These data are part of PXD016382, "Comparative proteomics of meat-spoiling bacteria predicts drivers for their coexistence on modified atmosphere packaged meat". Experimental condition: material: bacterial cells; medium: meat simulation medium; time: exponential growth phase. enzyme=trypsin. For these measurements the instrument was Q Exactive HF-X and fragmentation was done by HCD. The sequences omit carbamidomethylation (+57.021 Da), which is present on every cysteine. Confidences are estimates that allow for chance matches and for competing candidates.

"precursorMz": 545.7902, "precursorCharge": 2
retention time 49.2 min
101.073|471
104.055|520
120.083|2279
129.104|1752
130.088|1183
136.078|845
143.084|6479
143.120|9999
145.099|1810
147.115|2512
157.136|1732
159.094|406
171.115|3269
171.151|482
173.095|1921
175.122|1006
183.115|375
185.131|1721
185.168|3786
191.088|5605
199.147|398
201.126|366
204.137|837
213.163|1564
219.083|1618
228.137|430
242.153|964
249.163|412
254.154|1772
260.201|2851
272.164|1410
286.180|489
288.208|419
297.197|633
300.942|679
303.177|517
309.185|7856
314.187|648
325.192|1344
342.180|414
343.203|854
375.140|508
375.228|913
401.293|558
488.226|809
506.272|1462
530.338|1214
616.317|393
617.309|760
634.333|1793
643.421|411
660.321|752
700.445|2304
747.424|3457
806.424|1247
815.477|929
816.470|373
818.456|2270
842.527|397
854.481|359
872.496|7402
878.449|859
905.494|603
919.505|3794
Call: SMGDGLEIIR
Posterior probability: 99%
Modifications: none
Monoisotopic mass: 1089.5488 Da
Mass error: +15.6 ppm
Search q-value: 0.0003
Measured neutral mass: 1089.566 Da
Order not fixed by the main ion series: S1-M2
Matched peaks: imm. M at 104.06, y1 at 175.12, a2 at 191.09, b2 at 219.08, y2 at 288.21, y3 at 401.29, y4 at 530.34, y5 at 643.42, y6 at 700.45, y7 at 815.48, y8-H2O at 854.48, y8 at 872.50
Looks chimeric with: GITALQMDIK, 2+, precursor 545.31. Ions: y1 at 147.12, b2 at 171.12, y2 at 260.20, b3 at 272.16, b4 at 343.20, y3 at 375.23, y4 at 506.27, y5 at 634.33, y7 at 818.46, y8 at 919.51